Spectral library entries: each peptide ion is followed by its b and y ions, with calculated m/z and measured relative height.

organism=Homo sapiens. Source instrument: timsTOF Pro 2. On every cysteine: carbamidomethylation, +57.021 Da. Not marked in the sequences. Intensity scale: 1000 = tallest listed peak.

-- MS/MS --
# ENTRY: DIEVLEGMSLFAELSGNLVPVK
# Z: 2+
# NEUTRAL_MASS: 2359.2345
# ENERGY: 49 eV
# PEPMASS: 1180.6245
m/z	Height	annotation
343.2340	670	y3
358.1609	922	b3
457.2293	546	b4
555.3865	477	y5
570.3134	523	b5
699.3560	436	b6
756.3774	1000	b7
887.4179	316	b8
926.5670	307	y9
1087.5339	417	b10
1126.6466	449	y11
1273.7151	821	y12

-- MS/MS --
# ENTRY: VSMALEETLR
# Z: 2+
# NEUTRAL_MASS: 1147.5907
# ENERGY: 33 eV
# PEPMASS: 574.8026
m/z	Height	annotation
288.2030	800	y2
318.1482	606	b3
389.2507	1000	y3
518.2933	871	y4
647.3359	761	y5
760.3546	774	b7
760.4199	581	y6
831.4570	877	y7
962.4976	465	y8
1049.5295	458	y9

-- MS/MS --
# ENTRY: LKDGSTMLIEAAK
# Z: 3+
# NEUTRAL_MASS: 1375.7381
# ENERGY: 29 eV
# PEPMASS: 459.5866
m/z	Height	annotation
218.1499	590	y2
289.1870	817	y3
357.2133	945	b3
414.2347	458	b4
418.2296	564	y4
480.2652	443	b9^2+
501.2667	381	b5
531.3137	1000	y5
580.3050	396	b11^2+
602.3144	117	b6
632.3343	289	y12^2+
644.3978	659	y6
733.3549	634	b7
775.4382	381	y7
846.4390	337	b8
876.4859	399	y8

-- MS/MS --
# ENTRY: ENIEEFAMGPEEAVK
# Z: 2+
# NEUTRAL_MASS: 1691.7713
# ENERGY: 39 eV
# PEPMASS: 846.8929
m/z	Height	annotation
244.0928	812	b2
246.1812	523	y2
317.2183	157	y3
486.2195	685	b4
575.3035	680	y5
615.2620	599	b5
672.3563	523	y6
729.3777	655	y7
762.3304	411	b6
833.3676	548	b7
860.4182	837	y8
931.4553	1000	y9
964.4081	472	b8
1078.5238	376	y10
1207.5664	264	y11
1336.6089	193	y12

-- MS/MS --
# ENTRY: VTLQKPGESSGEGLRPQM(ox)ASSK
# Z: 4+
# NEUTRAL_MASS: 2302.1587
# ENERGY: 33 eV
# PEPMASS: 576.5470
m/z	Height	annotation
234.1448	234	y2
321.1768	393	y3
392.2140	318	y4
545.7873	273	y10^2+
610.3086	281	y11^2+
635.8173	217	b13^2+
638.8193	203	y12^2+
667.3079	23	y6
682.3354	304	y13^2+
692.3594	142	b14^2+
764.3607	182	y7
790.3727	171	y15^2+
818.8834	295	y16^2+
853.4778	166	b8
867.4098	1000	y17^2+
882.9656	198	b17^2+
920.4619	224	y8
931.4573	299	y18^2+
995.4866	280	y19^2+
1084.5634	208	b11
1363.6635	161	y13

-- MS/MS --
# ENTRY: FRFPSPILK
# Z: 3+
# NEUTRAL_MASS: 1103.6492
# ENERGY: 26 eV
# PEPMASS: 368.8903
m/z	Height	annotation
260.1969	775	y2
304.1768	979	b2
373.2809	387	y3
451.2452	1000	b3
470.3337	728	y4
635.3300	833	b5

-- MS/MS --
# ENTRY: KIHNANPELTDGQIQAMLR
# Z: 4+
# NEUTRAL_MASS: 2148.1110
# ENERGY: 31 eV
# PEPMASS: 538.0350
m/z	Height	annotation
242.1863	142	b2
288.2030	222	y2
339.6877	90	b6^2+
379.2452	133	b3
388.2141	140	b7^2+
419.2435	263	y3
452.7354	166	b8^2+
490.2806	888	y4
493.2881	112	b4
509.2774	191	b9^2+
516.2687	83	y9^2+
559.8013	142	b10^2+
564.3253	115	b5
617.3148	109	b11^2+
618.3392	1000	y5
645.8255	212	b12^2+
678.3682	121	b6
709.8548	123	b13^2+
731.4233	211	y6
766.3968	101	b14^2+
904.4636	102	b8
916.5033	29	y8
1017.5476	176	b9
1031.5303	74	y9
1118.5953	7	b10
1290.6437	44	b12

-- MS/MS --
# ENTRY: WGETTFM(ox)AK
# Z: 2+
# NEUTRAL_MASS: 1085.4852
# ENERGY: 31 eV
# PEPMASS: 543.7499
m/z	Height	annotation
365.1853	831	y3
373.1506	300	b3
512.2537	1000	y4
613.3014	377	y5
714.3491	896	y6
843.3917	573	y7
900.4131	912	y8
940.3870	304	b8

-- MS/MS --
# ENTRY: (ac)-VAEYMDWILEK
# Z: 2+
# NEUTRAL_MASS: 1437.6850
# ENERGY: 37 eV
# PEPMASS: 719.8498
m/z	Height	annotation
276.1554	1000	y2
389.2395	453	y3
502.3235	362	y4
688.4028	370	y5
934.4703	117	y7
937.3760	142	b7
1050.4601	178	b8
1163.5442	235	b9

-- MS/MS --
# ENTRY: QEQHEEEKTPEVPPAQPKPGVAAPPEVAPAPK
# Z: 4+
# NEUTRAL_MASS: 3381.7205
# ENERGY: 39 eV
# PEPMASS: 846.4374
m/z	Height	annotation
244.1656	565	y2
412.2554	605	y4
453.2582	1000	y9^2+
523.2260	394	b4
570.2518	431	b9^2+
652.2686	309	b5
711.4036	285	y7
732.8337	740	b12^2+
781.3111	370	b6
808.4564	325	y8
905.5091	545	y9
910.3537	329	b7
929.4343	345	b16^2+
960.0411	699	y20^2+
976.5462	45	y10
1009.5753	496	y21^2+
1122.6229	293	y23^2+
1139.4963	500	b9
1239.6166	252	b23^2+
1300.7260	406	y14
1464.6602	219	b12